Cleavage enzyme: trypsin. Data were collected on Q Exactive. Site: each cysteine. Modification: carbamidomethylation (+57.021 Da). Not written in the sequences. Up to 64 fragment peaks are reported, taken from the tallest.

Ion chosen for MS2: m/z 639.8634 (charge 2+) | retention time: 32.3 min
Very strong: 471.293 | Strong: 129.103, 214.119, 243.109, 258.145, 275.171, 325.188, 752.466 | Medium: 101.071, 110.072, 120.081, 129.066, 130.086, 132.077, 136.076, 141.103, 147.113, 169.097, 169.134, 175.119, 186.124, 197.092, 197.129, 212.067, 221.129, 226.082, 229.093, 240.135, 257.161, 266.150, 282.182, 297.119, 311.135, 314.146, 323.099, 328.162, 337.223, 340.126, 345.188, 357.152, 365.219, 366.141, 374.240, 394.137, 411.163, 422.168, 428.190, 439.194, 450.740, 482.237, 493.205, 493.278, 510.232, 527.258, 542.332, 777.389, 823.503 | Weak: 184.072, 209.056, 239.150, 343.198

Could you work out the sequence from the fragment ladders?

Precursor neutral mass is 1277.712 Da (m/z 639.8634, charge state 2+).

y ladder, starting at 19.018 for water plus a proton, read from the C-terminus:
y1 147.113: +128.095 = K
y2 275.171: +128.058 = Q
y3 374.240: +99.069 = V
y4 471.293: +97.053 = P
y5 542.332: +71.039 = A
y7 752.466: +210.134 = a mass that would fit L/I + P
y8 823.503: +71.037 = A
From the final y ion to the whole peptide (MH+): 455.22 = residues not identified by this step

b ions, from the N-terminus, starting at a proton (1.007):
b2 214.119: +213.112 = a mass that would fit G + R, or N + V
b3 328.162: +114.043 = N
b5 527.258: +199.096 = a mass that would fit A + Q

Joining the ladders at b 328.162 and y 823.503: 128.06 = Q

The steps fix (213.112 Da)NQA(210.134 Da)APVQK, where a mass stands for residues that they leave open.

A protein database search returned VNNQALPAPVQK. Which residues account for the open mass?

- VN: calculated 213.111, observed 213.112
- LP: calculated 210.137, observed 210.134
Whole peptide: calculated 1277.709 Da, measured 1277.712.

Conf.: secure
Labelled peaks:
mz,ion
147.113,y1 +K
275.171,y2 +Q
374.240,y3 +V
471.293,y4 +P
542.332,y5 +A
752.466,y7 +LP
823.503,y8 +A
214.119,b2 +VN
328.162,b3 +N
527.258,b5 +QA
129.103,y1-H2O
130.086,y1-NH3
257.161,y2-H2O
258.145,y2-NH3
197.092,b2-NH3
311.135,b3-NH3
439.194,b4-NH3
510.232,b5-NH3
186.124,a2
141.103,internal-PA-CO
169.097,internal-PA
169.134,internal-PV-CO
197.129,internal-PV
229.093,internal-NN
243.109,internal-NQ
266.150,internal-PAP
282.182,internal-ALP
314.146,internal-NQA
325.188,internal-PVQ
357.152,internal-NNQ
365.219,internal-PAPV
428.190,internal-NNQA
493.278,internal-PAPVQ
101.071,Q immonium